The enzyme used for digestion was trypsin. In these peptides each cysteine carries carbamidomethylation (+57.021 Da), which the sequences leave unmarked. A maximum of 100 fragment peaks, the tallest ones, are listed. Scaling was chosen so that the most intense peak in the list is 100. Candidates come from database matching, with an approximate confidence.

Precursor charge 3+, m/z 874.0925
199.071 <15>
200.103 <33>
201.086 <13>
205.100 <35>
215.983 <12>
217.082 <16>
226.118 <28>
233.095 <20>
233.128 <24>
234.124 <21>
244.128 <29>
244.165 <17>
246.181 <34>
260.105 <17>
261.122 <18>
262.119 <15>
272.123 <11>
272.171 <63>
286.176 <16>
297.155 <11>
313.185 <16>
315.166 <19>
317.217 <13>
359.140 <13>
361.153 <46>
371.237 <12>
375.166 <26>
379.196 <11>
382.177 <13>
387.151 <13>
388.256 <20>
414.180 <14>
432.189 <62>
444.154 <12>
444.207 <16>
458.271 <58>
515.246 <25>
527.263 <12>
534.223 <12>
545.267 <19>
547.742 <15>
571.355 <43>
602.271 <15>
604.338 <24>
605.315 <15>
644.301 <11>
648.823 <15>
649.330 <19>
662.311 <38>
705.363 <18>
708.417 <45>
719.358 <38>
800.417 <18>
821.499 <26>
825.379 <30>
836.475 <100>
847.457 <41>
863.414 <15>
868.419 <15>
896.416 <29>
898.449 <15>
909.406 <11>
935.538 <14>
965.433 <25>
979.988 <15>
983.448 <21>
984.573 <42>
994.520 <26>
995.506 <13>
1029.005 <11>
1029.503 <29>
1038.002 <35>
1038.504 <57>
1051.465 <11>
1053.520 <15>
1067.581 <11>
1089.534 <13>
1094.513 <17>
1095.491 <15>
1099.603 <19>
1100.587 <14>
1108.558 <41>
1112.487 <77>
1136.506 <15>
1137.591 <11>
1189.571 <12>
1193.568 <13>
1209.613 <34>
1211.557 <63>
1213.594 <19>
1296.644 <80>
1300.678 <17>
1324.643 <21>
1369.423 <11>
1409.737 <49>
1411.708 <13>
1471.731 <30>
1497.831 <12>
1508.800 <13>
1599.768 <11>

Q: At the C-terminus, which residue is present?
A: K (lysine).

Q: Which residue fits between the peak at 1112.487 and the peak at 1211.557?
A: Spacing 99.070 -> valine (V), residue mass 99.068.

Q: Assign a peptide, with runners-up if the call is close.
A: {"KDAEAFYASEVLSTNFKDSEAAVK": "highly likely, 90%"}

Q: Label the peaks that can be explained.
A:
- internal SE-H2O, 199.071
- internal AE, 201.086
- internal SE, 217.082
- b2-H2O, 226.118
- internal NF-CO, 234.124
- b2, 244.128
- y2, 246.181
- internal NF, 262.119
- internal AEA, 272.123
- b3-H2O, 297.155
- b3, 315.166
- y3, 317.217
- internal AFY, 382.177
- internal DAEA, 387.151
- y4, 388.256
- b4, 444.207
- b5, 515.246
- b10-H2O²⁺, 547.742
- y6, 604.338
- y11²⁺, 605.315
- b6-H2O, 644.301
- y12²⁺, 648.823
- y12²⁺ iso1, 649.330
- b6, 662.311
- y13²⁺, 705.363
- y7, 719.358
- b7, 825.379
- y8, 847.457
- prec-NH3³⁺, 868.419
- b8, 896.416
- y17²⁺, 898.449
- b9-H2O, 965.433
- y18²⁺, 979.988
- b9, 983.448
- y9, 994.520
- y19²⁺, 1053.520
- y10, 1108.558
- b10, 1112.487
- y11, 1209.613
- b11, 1211.557
- y12, 1296.644
- b12, 1324.643
- y13, 1409.737
- y14, 1508.800

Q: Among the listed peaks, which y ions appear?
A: y2, y3, y4, y6, y7, y8, y9, y10, y11, y12, y13, y14, y17, y18 and y19.

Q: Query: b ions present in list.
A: b2, b3, b4, b5, b6, b7, b8, b9, b10, b11 and b12.

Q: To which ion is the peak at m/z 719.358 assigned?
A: The identity of the m/z 719.358 peak is y7: the last 7 residues (DSEAAVK), charge 1+.